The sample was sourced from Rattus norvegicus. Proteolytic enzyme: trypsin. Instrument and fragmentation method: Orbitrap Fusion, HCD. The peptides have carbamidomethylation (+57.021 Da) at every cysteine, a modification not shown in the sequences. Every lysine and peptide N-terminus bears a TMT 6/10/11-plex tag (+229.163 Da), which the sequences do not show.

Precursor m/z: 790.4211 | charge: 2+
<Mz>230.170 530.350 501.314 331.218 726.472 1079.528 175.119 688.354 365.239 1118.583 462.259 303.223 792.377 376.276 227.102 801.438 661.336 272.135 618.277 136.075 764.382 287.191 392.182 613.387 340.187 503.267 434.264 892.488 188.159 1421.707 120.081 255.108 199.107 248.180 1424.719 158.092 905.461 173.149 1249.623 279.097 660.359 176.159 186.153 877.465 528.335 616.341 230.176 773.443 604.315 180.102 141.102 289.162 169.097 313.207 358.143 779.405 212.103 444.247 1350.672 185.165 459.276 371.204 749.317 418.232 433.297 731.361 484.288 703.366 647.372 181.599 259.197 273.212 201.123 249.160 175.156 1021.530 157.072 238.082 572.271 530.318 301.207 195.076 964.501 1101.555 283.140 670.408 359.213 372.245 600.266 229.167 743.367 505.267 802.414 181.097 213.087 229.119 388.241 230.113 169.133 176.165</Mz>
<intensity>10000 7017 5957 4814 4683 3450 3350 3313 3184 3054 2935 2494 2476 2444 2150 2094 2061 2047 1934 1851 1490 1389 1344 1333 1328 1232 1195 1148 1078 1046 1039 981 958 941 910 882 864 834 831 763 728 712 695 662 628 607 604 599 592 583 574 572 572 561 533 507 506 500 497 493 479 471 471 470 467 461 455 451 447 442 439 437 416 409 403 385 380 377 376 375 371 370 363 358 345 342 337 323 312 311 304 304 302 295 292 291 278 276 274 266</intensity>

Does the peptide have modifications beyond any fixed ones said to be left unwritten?
Nope.

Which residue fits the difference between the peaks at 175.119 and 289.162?
Gap of 114.043 observed, consistent with residue mass 114.043 for asparagine (N).

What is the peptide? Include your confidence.
TMPELYDLVNR
Match confidence: secure, 99%

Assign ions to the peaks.
Y immonium at 136.075; y1-NH3 at 158.092; y1 at 175.119; intact tag at 230.170; y2-NH3 at 272.135; y2 at 289.162; a1 at 303.223; b1 at 331.218; internal PEL at 340.187; internal MPE at 358.143; y3-NH3 at 371.204; internal LYD at 392.182; a2 at 434.264; b2-H2O at 444.247; b2 at 462.259; y4-NH3 at 484.288; y4 at 501.314; internal LYDL at 505.267; y5 at 616.341; internal PELYD at 618.277; a4 at 660.359; b4 at 688.354; internal PELYDL at 731.361; a5 at 773.443; y6 at 779.405; b5 at 801.438; y7 at 892.488; b6 at 964.501; y8 at 1021.530; b7 at 1079.528; y9-NH3 at 1101.555; y9 at 1118.583; y10 at 1249.623